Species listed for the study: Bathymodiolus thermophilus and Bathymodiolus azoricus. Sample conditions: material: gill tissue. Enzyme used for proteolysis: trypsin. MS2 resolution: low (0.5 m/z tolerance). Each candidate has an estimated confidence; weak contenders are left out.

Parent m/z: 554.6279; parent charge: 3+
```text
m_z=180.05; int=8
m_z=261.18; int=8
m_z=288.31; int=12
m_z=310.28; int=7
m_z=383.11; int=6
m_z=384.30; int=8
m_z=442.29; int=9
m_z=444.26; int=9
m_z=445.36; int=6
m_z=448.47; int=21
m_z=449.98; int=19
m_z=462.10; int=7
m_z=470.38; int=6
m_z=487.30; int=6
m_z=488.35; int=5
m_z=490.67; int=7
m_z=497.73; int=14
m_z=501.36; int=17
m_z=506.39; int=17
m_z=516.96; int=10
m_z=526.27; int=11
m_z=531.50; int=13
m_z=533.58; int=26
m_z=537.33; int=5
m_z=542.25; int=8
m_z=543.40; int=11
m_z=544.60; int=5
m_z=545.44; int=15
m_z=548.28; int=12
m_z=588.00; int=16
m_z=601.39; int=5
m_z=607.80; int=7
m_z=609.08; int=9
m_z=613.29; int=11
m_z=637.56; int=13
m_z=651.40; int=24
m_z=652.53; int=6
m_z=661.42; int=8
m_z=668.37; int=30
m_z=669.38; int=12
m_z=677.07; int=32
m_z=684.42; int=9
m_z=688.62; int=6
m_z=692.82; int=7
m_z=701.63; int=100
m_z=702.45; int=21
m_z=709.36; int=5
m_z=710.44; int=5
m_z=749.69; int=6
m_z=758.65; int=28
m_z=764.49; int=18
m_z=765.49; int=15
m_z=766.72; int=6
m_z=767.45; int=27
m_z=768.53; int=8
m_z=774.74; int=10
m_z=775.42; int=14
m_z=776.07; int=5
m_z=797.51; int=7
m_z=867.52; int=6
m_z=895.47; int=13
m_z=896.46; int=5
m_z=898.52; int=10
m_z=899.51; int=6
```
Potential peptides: {"RGEVPEVMLNNLYK": 0.99}
Mods: none
Mass error: +0.7 ppm
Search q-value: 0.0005
Observed mass: 1660.862 Da
Order not shown by the fragments: R1-V4, P5-E6, N11-L12
What each peak is:
| m/z | ion |
|---|---|
| 310.28 | y2+ |
| 384.30 | b7++ |
| 442.29 | b4+ |
| 448.47 | y7++ |
| 449.98 | b8++ |
| 506.39 | b9++ |
| 537.33 | y4+ |
| 651.40 | y5+ |
| 652.53 | y5+ isotope |
| 668.37 | b6+ |
| 669.38 | b6+ isotope |
| 677.07 | b12++ |
| 758.65 | b13++ |
| 764.49 | y6+ |
| 767.45 | b7+ |
| 768.53 | b7+ isotope |
| 895.47 | y7+ |
| 896.46 | y7+ isotope |
| 898.52 | b8+ |
| 899.51 | b8+ isotope |